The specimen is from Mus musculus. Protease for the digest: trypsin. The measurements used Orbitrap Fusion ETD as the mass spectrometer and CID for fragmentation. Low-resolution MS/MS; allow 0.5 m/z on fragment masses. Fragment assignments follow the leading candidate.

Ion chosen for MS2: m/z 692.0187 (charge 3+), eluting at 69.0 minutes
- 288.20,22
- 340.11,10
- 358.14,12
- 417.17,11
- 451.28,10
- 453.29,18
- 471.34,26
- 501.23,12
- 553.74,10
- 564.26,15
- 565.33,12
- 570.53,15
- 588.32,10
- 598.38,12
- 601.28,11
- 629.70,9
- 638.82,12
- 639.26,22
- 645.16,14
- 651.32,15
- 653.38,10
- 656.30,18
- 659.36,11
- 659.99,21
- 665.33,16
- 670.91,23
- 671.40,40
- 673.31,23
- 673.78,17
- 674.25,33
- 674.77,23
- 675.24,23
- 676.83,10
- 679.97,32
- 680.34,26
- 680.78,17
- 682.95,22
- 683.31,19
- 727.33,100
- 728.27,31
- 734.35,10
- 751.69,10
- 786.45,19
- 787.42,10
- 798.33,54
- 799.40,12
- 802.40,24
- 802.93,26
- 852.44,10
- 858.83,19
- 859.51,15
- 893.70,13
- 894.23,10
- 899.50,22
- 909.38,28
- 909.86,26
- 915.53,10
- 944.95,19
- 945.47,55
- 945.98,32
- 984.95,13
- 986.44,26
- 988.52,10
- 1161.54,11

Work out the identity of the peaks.
288.20 (y2), 417.17 (y3), 564.26 (y4), 727.33 (y5), 798.33 (y6), 899.50 (y7), 986.44 (y8), 802.40 (y14++), 858.83 (y15++), 909.38 (y16++), 944.95 (y17++), 358.14 (b4), 471.34 (b5), 671.40 (b7), 786.45 (b8), 501.23 (b10++), 588.32 (b12++), 638.82 (b13++), 674.25 (b14++), 894.23 (b17++), 453.29 (b5-H2O), 653.38 (b7-H2O), 728.27 (y5 isotope), 787.42 (b8 isotope), 799.40 (y6 isotope)

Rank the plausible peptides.
GKATLTVDKSSSTAYM[Oxidation]ELR
Estimated confidence: almost certain, 98%

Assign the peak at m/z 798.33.
The m/z 798.33 peak is y6, meaning the last 6 residues (AYMELR), charge 1+.